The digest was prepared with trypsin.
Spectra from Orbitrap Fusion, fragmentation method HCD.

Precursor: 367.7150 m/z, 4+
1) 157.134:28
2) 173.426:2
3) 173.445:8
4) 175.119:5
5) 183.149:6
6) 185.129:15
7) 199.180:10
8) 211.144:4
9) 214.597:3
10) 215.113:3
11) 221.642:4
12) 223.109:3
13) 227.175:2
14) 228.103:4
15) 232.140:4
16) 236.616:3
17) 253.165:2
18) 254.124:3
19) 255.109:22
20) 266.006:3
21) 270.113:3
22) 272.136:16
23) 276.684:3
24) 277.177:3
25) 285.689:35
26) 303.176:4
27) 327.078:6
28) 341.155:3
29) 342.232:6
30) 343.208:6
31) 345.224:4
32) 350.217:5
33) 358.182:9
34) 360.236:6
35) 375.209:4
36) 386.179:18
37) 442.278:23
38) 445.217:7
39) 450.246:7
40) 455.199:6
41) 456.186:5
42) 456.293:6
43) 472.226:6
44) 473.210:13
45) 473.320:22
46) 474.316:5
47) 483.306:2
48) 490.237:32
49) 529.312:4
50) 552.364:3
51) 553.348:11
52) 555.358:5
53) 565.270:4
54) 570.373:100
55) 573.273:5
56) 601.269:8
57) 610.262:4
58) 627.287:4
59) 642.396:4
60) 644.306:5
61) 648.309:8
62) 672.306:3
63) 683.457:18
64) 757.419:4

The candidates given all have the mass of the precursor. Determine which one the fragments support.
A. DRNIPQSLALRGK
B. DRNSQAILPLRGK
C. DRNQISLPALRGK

Best fit: B
Count the b and y ions that match: 4 for A, 11 for B and 4 for C.

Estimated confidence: 99%
Peak identities: y3 (360.236); y4 (473.320); y5 (570.373); y5^2+ (285.689); y6 (683.457); y6^2+ (342.232); b2 (272.136); b3 (386.179); b4 (473.210); b5 (601.269); b6 (672.306); y3-17 (343.208); y4-17 (456.293); y5-17 (553.348); y5-17^2+ (277.177); b2-18 (254.124); b2-17 (255.109); b4-18 (455.199); b4-17 (456.186); b4-18^2+ (228.103); a3 (358.182); a4 (445.217); a5 (573.273); int. AI-28 (157.134); int. LP-28 (183.149); int. AI (185.129); int. IL-28 (199.180); int. LP (211.144); int. IL (227.175)